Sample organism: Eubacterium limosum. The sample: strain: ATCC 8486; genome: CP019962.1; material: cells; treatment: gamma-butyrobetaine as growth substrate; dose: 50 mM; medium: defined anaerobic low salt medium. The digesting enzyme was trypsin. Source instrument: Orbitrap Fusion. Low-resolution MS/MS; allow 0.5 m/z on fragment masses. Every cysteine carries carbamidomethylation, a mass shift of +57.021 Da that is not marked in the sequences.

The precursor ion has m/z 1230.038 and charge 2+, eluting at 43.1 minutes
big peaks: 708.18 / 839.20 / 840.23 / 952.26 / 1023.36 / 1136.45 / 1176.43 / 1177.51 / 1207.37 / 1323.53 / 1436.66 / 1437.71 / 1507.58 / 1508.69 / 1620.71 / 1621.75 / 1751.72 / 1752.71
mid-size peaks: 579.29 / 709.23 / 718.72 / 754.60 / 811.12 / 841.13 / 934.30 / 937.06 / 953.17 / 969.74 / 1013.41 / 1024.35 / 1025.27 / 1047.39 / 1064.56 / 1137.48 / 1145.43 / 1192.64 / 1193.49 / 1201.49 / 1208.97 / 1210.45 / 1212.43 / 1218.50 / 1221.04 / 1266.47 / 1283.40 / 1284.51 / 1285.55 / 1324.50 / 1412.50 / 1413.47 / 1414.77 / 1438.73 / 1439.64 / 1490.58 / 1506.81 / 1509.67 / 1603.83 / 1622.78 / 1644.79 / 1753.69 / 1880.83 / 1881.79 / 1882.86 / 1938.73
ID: FPAIAAEM(ox)EAEFLALMEGSGDDE (high)
Mods: oxidation on M8; Chemical formula: C106H159N23O40S2; Monoisotopic mass: 2458.0556 Da; Explained intensity: 72%; Measured neutral mass: 2458.061 Da; Stretches of unproven order: F1-A10, G18-E23
Fragment ions: 579.29: y6+, 708.18: y7+, 709.23: y7+ iso1, 839.20: y8+, 840.23: y8+ iso1, 934.30: y9-H2O+, 952.26: y9+, 953.17: y9+ iso1, 1023.36: y10+, 1024.35: y10+ iso1, 1047.39: b10+, 1136.45: y11+, 1137.48: y11+ iso1, 1176.43: b11+, 1177.51: b11+ iso1, 1221.04: p-H2O++, 1283.40: y12+, 1284.51: y12+ iso1, 1323.53: b12+, 1324.50: b12+ iso1, 1412.50: y13+, 1413.47: y13+ iso1, 1436.66: b13+, 1437.71: b13+ iso1, 1490.58: b14-NH3+, 1507.58: b14+, 1508.69: b14+ iso1, 1620.71: b15+, 1621.75: b15+ iso1, 1751.72: b16+, 1880.83: b17+, 1881.79: b17+ iso1